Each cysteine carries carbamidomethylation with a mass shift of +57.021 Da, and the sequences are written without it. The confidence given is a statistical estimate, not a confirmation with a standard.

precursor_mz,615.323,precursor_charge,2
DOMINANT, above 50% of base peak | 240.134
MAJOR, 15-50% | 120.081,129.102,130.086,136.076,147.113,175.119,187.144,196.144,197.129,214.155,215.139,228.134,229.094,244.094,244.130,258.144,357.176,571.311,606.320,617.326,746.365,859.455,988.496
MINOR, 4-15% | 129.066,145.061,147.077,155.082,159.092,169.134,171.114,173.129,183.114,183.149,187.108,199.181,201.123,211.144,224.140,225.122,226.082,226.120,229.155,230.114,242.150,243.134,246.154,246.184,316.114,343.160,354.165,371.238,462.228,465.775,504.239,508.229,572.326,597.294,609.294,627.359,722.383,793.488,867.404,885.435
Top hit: QLELELEEAR, 0.99
PTMs: none; Formula: C52H88N14O20; Calculated mass: 1228.6299 Da; Cleavages seen: 7 of 9; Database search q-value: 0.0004
Fragment ions:
175.119  y1+
214.155  a2+
224.140  b2-H2O+
225.122  b2-NH3+
242.150  b2+
246.154  y2+
354.165  b3-NH3+
504.239  y4+
606.320  precursor-H2O++
617.326  y5+
746.365  y6+
859.455  y7+
988.496  y8+

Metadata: Species of origin: Sporothrix sp. Digestion was done with trypsin. Setup: Orbitrap Exploris 480, HCD.